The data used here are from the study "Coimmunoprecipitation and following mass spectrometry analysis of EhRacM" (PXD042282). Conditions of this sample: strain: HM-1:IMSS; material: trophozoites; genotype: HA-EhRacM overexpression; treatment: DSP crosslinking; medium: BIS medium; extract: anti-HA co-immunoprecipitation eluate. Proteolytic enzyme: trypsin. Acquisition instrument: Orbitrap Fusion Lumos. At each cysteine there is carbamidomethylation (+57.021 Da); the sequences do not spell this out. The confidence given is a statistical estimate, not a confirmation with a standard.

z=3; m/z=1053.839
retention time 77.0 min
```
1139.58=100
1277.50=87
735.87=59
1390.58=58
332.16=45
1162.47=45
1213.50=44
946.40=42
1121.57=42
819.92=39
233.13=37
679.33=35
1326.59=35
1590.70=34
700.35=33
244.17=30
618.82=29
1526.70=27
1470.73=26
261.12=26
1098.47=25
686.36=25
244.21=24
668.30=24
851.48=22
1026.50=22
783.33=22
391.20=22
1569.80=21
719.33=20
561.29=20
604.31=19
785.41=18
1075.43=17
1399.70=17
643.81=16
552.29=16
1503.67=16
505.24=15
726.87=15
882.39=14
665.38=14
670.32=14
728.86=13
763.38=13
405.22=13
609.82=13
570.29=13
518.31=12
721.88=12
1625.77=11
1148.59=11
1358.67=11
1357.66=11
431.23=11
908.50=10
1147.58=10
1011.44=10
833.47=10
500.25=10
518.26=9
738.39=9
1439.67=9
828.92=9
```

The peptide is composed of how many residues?
It contains 29 residues.

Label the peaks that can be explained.
y2 (244.17) | y3 (391.20) | y4 (505.24) | y5 (668.30) | y6 (783.33) | y7 (946.40) | y8 (1075.43) | y9 (1162.47) | y10 (1277.50) | y11 (1390.58) | y12 (1503.67) | y13 (1590.70) | b4 (405.22) | b5 (518.31) | b6 (665.38) | b8 (851.48) | b9 (908.50) | b12 (1139.58) | b12 2+ (570.29) | b13 2+ (618.82) | b14 (1399.70) | b14 2+ (700.35) | b15 (1470.73) | b15 2+ (735.87) | b16 (1569.80) | b16 2+ (785.41) | b17 2+ (828.92) | y5-CH4SO (604.31) | y6-CH4SO (719.33) | y8-CH4SO (1011.44) | y9-CH4SO (1098.47) | y10-CH4SO (1213.50) | y11-CH4SO (1326.59) | y12-CH4SO (1439.67) | y13-CH4SO (1526.70) | y14-CH4SO (1625.77) | b8-H2O (833.47) | b12-H2O (1121.57) | b12-H2O 2+ (561.29) | b13-H2O 2+ (609.82) | b15-H2O 2+ (726.87) | b17-H2O 2+ (819.92) | internal PY-CO (233.13) | internal PY (261.12) | internal PYA (332.16) | internal PYAV (431.23) | internal PYAVS (518.26) | internal PGHLF (552.29)

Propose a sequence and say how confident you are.
IPGHLFSVGSGSPYAVSLIDSEYDYNM(ox)PK [confident, 99%]

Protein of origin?
proteasome endopeptidase complex (EHI_011870, C4LTI2), residues 159 to 187.

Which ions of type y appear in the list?
y2, y3, y4, y5, y6, y7, y8, y9, y10, y11, y12 and y13.

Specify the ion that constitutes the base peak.
m/z 1139.58 represents b12, namely the first 12 residues (IPGHLFSVGSGS), charge 1+.